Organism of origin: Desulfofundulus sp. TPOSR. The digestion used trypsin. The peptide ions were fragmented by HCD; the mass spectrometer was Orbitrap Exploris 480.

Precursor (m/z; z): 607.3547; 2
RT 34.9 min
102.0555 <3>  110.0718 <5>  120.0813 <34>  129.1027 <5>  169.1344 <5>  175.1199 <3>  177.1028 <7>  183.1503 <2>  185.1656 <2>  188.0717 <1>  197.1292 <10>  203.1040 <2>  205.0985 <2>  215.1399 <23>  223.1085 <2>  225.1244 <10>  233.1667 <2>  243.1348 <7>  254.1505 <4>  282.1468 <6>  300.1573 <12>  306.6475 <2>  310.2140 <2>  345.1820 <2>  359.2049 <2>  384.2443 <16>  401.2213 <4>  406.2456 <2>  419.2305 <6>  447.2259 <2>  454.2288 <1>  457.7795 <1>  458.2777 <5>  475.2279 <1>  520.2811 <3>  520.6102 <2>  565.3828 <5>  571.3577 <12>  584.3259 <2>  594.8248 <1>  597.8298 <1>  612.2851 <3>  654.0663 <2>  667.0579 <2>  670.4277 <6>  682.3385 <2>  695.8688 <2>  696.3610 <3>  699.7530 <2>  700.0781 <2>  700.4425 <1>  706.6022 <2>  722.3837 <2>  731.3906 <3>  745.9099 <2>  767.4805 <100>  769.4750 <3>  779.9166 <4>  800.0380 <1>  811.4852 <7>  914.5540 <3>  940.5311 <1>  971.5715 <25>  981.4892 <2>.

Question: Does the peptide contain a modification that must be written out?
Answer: No modifications to list.

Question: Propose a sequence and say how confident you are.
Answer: EIGFPVLVRPS (prob. 0.99)

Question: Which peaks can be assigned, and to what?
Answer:
y7	767.4805
immonium F	120.0813
y9	971.5715
a2	215.1399
y7^2	384.2443
y5	571.3577
b3	300.1573
int PV	197.1292
b2-H2O	225.1244
int GF-CO	177.1028
b2	243.1348
a4	419.2305
b3-H2O	282.1468
y6	670.4277
int PV-CO	169.1344
y4	458.2777
int PVLVR	565.3828
int GFPV	401.2213
y8	914.5540
a1	102.0555
y3	359.2049
int PVL	310.2140
b4	447.2259
int GF	205.0985
y2	203.1040
y8^2	457.7795

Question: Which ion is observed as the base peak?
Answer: Ion y7 is the peak at m/z 767.4805: the last 7 residues (PVLVRPS), charge 1+.